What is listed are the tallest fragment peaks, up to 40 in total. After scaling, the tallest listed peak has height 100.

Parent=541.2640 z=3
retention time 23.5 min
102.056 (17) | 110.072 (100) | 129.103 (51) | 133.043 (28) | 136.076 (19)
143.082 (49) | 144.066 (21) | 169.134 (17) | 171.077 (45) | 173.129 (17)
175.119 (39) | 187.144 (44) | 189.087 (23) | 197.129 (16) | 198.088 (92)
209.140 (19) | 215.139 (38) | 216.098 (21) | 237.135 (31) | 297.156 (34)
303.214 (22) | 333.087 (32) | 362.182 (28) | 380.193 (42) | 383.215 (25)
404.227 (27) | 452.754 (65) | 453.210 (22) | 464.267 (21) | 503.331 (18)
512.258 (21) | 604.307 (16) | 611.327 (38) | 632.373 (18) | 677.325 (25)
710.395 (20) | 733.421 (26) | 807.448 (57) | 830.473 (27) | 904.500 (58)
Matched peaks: 303.214 -> y2, 503.331 -> y4, 632.373 -> y5, 733.421 -> y6, 830.473 -> y7, 464.267 -> y8²⁺, 129.103 -> y1-H2O, 102.056 -> immonium E
Potential peptides:
  FDDTSEPPTETVRK - very likely, 90%
Modified residues: none; Elemental formula: C69H108N18O27; Error: +4.3 ppm; Bond coverage: 6 of 13; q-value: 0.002; Protein: Alpha-2-macroglobulin (A2M, Q7SIH1); Protein positions: 722-735; Observed mass: 1620.770 Da; Order not shown by the fragments: F1-E6, T11-V12, R13-K14

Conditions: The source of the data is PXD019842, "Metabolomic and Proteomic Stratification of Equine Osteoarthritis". In terms of species, the sample is from Equus caballus. Recorded for this sample: material: synovial fluid; extract: native (no depletion). The enzyme used for digestion was trypsin. Instrument for these spectra: Q Exactive.